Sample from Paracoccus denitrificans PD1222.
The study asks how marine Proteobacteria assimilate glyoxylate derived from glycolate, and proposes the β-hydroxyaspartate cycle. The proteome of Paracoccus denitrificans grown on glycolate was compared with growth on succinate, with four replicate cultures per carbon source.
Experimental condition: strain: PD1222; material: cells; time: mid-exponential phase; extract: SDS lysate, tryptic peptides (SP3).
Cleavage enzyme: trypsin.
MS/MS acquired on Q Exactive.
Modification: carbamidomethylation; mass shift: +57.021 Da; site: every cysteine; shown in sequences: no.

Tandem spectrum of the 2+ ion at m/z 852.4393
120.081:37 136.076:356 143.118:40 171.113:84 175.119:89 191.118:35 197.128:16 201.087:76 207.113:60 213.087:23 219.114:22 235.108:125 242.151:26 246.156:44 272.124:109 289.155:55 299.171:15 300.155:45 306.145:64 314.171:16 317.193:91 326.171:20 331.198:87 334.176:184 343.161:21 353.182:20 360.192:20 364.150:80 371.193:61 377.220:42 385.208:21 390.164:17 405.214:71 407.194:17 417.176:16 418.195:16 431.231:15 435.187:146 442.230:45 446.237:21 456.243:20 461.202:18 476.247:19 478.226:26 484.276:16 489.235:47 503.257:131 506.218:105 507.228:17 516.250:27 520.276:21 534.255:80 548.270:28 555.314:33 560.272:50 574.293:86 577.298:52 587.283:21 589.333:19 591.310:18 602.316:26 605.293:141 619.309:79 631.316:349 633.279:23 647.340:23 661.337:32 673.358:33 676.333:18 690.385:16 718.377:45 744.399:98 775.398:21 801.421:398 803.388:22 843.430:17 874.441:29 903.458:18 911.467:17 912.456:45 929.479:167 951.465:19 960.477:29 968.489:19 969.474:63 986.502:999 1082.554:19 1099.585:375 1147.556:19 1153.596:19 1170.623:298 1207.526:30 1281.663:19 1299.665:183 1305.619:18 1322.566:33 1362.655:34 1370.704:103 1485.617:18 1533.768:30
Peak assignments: [(136.08, "imm Y"), (143.12, "a2"), (171.11, "b2"), (175.12, "y1"), (201.09, "internal AE"), (207.11, "internal AY-28"), (235.11, "internal AY"), (242.15, "internal ALG"), (246.16, "y2"), (272.12, "internal AEA"), (299.17, "internal LGQ"), (306.15, "internal AYA"), (314.17, "internal EAL"), (317.19, "y3"), (334.18, "b3"), (364.15, "internal YAE"), (371.19, "internal EALG"), (377.22, "a4"), (385.21, "internal AEAL"), (405.21, "b4"), (435.19, "internal AYAE"), (446.24, "y4"), (456.24, "y10-18^2"), (503.26, "y5"), (516.25, "b5-18"), (534.26, "b5"), (574.29, "y6"), (577.30, "y13-17^2"), (587.28, "b6-18"), (605.29, "b6"), (631.32, "y7"), (690.39, "a7"), (718.38, "b7"), (744.40, "y8"), (775.40, "b8"), (801.42, "y9"), (843.43, "precursor-18^2"), (903.46, "b9"), (911.47, "y10-18"), (912.46, "y10-17"), (929.48, "y10"), (960.48, "b10"), (968.49, "y11-18"), (969.47, "y11-17"), (986.50, "y11"), (1082.55, "y12-17"), (1099.59, "y12"), (1153.60, "y13-17"), (1170.62, "y13"), (1281.66, "y14-18"), (1299.67, "y14"), (1370.70, "y15"), (1533.77, "y16")]
Possible sequences:
1. VAYAEALGQGLGAGEAAR (confidence 99%)
Calculated monoisotopic mass: 1702.8638 Da; Error: +0.1 ppm; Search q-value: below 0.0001
Looks chimeric with: ETLGGTCLNVGCIPSK (2+), giving y3 331.20, y6 661.34, y8 874.44, y10 1147.56, y13 1362.66